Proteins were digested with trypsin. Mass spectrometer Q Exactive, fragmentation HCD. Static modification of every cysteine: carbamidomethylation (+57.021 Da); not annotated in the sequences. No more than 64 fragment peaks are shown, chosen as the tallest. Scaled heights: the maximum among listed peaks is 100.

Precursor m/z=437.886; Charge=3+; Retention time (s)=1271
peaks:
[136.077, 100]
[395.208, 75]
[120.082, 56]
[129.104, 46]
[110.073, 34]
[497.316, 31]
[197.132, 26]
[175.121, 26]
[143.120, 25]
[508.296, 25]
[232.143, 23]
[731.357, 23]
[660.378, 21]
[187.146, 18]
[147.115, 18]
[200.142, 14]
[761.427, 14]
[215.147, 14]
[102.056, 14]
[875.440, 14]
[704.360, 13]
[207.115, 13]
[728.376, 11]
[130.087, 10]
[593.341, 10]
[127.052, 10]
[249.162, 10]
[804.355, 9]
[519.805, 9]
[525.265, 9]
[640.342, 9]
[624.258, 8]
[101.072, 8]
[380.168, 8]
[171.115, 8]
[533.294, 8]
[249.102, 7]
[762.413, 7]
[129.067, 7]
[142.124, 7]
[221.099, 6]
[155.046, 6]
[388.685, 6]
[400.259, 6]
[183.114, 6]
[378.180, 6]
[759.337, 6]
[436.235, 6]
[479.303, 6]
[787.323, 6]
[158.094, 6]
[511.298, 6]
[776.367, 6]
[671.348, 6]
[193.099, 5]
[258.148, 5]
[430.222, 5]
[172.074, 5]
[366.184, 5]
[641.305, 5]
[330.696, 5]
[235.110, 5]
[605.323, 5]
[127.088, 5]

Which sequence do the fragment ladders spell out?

In neutral form, the 3+ precursor at m/z 437.886 has a mass of 1310.636 Da.

y ladder (C-terminus first), start = water + proton (19.018):
y1 175.121: +156.103 = R
y2 232.143: +57.022 = G
y3 395.208: +163.065 = Y
y4 508.296: +113.088 = L/I
y5 671.348: +163.052 = Y
y6 728.376: +57.028 = G
y7 875.440: +147.064 = F
Difference between MH+ and the last y ion: 436.20 = unidentified residues

Starting from a proton (1.007), the b series reads from the N-terminus:
b2 172.074: +171.067 = a gap that may be G + N (this step gives no order)
b ion 804.355: +632.281 = unidentified residues

From b 172.074, y 875.440 and the neutral mass: 265.14 = a gap that may be H + K, or H + Q (this step gives no order)

Result: [171.067][265.14]FGYLYGR, incomplete where a mass is shown. L is written for L/I.

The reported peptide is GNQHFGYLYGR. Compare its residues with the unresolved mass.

171.067 Da is GN, whose residues add up to 171.064.
265.14 Da is QH, whose residues add up to 265.117.
Calculated mass 1310.616 Da; observed 1310.636 Da.

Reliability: secure, 99%
Identified fragments:
imm Q: 101.072
imm H: 110.073
imm F: 120.082
imm Y: 136.077
b2-NH3: 155.046
y1-NH3: 158.094
b2: 172.074
y1: 175.121
y2: 232.143
y3-NH3: 378.180
y3: 395.208
y4: 508.296
b6-NH3: 624.258
y5: 671.348
y6: 728.376
b7-NH3: 787.323
b7: 804.355
y7: 875.440